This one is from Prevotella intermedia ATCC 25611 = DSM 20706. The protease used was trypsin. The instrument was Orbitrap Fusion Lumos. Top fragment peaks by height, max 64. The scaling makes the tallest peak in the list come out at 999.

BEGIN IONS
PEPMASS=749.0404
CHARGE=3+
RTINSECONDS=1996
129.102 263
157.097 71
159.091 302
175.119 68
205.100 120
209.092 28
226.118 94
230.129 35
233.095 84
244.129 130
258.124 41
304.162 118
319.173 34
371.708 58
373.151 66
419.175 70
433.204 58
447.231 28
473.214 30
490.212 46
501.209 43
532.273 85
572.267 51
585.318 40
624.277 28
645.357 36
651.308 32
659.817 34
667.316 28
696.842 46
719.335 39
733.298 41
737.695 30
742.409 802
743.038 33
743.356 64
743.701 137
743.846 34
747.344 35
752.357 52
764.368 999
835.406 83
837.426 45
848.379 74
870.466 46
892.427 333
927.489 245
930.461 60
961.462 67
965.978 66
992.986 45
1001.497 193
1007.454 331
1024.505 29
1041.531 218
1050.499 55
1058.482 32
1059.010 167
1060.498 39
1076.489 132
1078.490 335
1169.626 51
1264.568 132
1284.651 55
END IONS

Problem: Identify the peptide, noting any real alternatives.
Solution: KN[Deamidated]AAGEFELDKNGQPIVEER
Assignment confidence: confident

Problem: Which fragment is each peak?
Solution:
  175.119 y1
  226.118 b2-H2O
  244.129 b2
  258.124 y4-NH3²⁺
  304.162 y2
  371.708 y6²⁺
  433.204 y3
  532.273 y4
  572.267 b6
  585.318 y10²⁺
  645.357 y5
  651.308 b12-NH3²⁺
  659.817 b12²⁺
  719.335 b7
  742.409 y6
  743.038 precursor-H2O³⁺
  743.846 b14-NH3²⁺
  752.357 b14²⁺
  837.426 y14²⁺
  848.379 b8
  870.466 y7
  927.489 y8
  930.461 y16²⁺
  961.462 b9
  965.978 y17²⁺
  992.986 y18-NH3²⁺
  1001.497 y18²⁺
  1024.505 y9-NH3
  1041.531 y9
  1050.499 y19-NH3²⁺
  1058.482 b10-H2O
  1059.010 y19²⁺
  1076.489 b10
  1169.626 y10
  1284.651 y11

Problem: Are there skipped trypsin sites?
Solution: 2 left uncut: after K1 and K11.

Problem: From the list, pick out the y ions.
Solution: y1, y2, y3, y4, y5, y6, y7, y8, y9, y10, y11, y14, y16, y17, y18 and y19.

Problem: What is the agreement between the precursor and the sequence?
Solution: Calculated m/z 749.0414 implies an error of -1.3 ppm.

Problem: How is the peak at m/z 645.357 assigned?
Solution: m/z 645.357 is y5: the last 5 residues (IVEER), charge 1+.